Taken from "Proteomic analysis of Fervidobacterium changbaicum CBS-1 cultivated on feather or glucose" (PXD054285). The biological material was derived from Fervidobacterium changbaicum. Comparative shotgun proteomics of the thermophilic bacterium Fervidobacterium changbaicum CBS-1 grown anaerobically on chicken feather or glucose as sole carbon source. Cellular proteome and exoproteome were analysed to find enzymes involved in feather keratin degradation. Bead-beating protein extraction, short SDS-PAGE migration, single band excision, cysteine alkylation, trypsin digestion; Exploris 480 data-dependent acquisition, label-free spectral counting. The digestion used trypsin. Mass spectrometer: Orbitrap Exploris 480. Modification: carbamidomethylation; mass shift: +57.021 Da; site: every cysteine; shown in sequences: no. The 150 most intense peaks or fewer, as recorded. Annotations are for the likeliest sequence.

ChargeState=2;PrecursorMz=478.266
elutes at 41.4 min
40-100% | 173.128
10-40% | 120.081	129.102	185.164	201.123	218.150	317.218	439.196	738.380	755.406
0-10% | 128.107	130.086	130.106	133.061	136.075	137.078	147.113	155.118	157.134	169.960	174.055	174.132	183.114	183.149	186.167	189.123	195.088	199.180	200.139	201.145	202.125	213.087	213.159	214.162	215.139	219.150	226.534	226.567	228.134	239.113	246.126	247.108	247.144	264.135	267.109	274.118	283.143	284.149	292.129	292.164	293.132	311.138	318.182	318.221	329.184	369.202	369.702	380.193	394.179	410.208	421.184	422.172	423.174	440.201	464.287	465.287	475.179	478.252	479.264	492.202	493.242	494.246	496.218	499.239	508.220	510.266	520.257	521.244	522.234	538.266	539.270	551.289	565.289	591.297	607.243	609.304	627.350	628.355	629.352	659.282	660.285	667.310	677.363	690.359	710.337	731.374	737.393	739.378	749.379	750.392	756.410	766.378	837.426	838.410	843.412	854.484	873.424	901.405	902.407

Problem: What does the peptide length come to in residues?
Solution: A total of 8 residues.

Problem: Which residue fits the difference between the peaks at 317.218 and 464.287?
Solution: Here the gap is 147.069, a match for phenylalanine (F) with its residue mass of 147.068.

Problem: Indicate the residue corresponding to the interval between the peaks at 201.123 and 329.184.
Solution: Measured gap 128.061 versus residue mass 128.059: a match to glutamine (Q).

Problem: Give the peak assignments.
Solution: 147.11 is y1 +K | 218.15 is y2 +A | 317.22 is y3 +V | 464.29 is y4 +F | 627.35 is y5 +Y | 755.41 is y6 +Q | 854.48 is y7 +V | 201.12 is b2 +TV | 329.18 is b3 +Q | 738.38 is b6 +YFV | 129.10 is y1-H2O | 130.09 is y1-NH3 | 200.14 is y2-H2O | 183.11 is b2-H2O | 173.13 is a2 | 219.15 is internal-FV-CO | 228.13 is internal-VQ | 247.14 is internal-FV | 264.14 is internal-QY-CO | 283.14 is internal-YF-CO | 292.13 is internal-QY | 311.14 is internal-YF | 318.18 is internal-FVA | 410.21 is internal-YFV | 439.20 is internal-QYF | 538.27 is internal-VQYF | 120.08 is imm(F) | 136.08 is imm(Y) | 130.11 is y1-H2O isotope | 137.08 is imm(Y) isotope | 174.13 is a2 isotope | 202.13 is b2 isotope | 284.15 is internal-YF-CO isotope | 293.13 is internal-QY isotope | 318.22 is y3 isotope | 440.20 is internal-QYF isotope | 465.29 is y4 isotope | 539.27 is internal-VQYF isotope | 628.36 is y5 isotope | 739.38 is b6 isotope | 756.41 is y6 isotope

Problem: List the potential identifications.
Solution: {"TVQYFVAK": "99%"}

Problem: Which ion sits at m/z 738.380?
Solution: Ion b6 is the peak at m/z 738.380: the first 6 residues (TVQYFV), charge 1+.

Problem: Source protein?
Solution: Methionine--tRNA ligase (metG, A0ABX5QQR1), residues 102 to 109.